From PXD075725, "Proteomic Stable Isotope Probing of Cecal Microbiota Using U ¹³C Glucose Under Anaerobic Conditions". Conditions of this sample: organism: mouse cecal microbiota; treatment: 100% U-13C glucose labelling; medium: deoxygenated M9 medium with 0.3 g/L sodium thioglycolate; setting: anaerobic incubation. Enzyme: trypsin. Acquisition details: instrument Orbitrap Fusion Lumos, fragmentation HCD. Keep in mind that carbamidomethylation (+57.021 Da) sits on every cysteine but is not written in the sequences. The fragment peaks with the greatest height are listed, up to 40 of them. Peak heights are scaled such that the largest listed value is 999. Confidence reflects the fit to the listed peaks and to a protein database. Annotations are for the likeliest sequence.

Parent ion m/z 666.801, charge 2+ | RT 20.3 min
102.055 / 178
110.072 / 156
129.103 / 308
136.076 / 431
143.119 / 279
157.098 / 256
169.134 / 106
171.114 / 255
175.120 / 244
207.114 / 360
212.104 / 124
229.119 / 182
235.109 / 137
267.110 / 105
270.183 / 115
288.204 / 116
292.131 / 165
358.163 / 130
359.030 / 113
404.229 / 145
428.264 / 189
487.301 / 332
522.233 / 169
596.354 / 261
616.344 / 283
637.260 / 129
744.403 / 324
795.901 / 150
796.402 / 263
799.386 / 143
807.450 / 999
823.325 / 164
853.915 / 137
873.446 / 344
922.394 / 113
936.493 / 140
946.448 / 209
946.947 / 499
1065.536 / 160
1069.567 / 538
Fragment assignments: imm. E at 102.055 | y1-H2O at 129.103 | imm. Y at 136.076 | a2 at 207.114 | b2 at 235.109 | b3 at 292.131
Suggested sequence: YAGTEIEYDGSK
Certainty: low, 60%